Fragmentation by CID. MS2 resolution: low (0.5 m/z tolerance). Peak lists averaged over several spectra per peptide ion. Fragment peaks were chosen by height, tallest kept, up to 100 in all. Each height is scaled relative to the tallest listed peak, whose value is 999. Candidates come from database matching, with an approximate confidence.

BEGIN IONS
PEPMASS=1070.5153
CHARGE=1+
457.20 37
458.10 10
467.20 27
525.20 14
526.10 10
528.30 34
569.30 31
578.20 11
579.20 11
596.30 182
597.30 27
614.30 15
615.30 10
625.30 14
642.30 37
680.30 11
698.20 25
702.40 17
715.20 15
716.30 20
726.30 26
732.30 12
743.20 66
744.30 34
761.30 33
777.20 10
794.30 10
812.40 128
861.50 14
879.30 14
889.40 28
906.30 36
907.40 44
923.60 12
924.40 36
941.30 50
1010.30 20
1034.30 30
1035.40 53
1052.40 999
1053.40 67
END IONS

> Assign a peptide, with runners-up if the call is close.
EEGLNAFYK - near certain, 99%

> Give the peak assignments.
528.30 y4; 596.30 b6-H2O; 597.30 b6-H2O M+1; 642.30 y5; 812.40 y7; 1052.40 p-H2O

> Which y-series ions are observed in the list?
y4, y5 and y7.